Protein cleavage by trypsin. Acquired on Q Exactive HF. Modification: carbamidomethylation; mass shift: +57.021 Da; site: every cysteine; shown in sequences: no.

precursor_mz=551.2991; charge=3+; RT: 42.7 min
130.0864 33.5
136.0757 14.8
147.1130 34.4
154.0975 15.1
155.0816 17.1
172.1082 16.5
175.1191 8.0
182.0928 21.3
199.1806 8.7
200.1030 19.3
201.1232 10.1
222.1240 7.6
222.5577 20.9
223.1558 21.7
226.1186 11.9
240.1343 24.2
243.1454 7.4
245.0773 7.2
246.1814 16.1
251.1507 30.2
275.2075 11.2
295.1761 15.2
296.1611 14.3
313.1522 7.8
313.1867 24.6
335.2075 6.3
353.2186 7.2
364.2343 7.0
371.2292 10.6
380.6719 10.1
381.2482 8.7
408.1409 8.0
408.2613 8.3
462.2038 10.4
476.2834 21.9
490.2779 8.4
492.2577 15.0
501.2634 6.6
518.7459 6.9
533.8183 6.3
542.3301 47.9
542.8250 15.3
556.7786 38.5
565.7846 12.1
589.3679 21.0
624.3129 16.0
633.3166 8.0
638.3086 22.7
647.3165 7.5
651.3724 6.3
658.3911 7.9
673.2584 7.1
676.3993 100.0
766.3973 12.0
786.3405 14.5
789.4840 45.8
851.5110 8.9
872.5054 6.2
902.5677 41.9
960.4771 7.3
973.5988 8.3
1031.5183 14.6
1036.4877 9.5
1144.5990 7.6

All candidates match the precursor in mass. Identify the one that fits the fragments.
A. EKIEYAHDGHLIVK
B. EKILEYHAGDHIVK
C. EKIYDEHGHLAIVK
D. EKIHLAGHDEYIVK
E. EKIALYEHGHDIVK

Answer: D
Compare the matched b and y ions: 4 for A, 4 for B, 4 for C, 11 for D and 4 for E.

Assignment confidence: 99%
Interpreted peaks: 556.7786 is b10-H2O++ | 147.1130 is y1 | 130.0864 is y1-NH3 | 240.1343 is b2-H2O | 638.3086 is b11-H2O++ | 246.1814 is y2 | 492.2577 is b9-H2O++ | 136.0757 is Y immonium | 1031.5183 is y9 | 565.7846 is b10++ | 766.3973 is y6 | 371.2292 is b3 | 490.2779 is b4-H2O | 408.1409 is DEY internal | 1144.5990 is y10 | 647.3165 is b11++ | 960.4771 is y8 | 353.2186 is b3-H2O | 364.2343 is IHL internal | 501.2634 is b9++ | 651.3724 is y5
Looks chimeric with: QALISLSNKK, charge 2, m/z 551.34; its peaks: 200.1030 is b2 | 275.2075 is y2 | 313.1867 is b3 | 476.2834 is y4 | 589.3679 is y5 | 676.3993 is y6 | 789.4840 is y7 | 902.5677 is y8 | 973.5988 is y9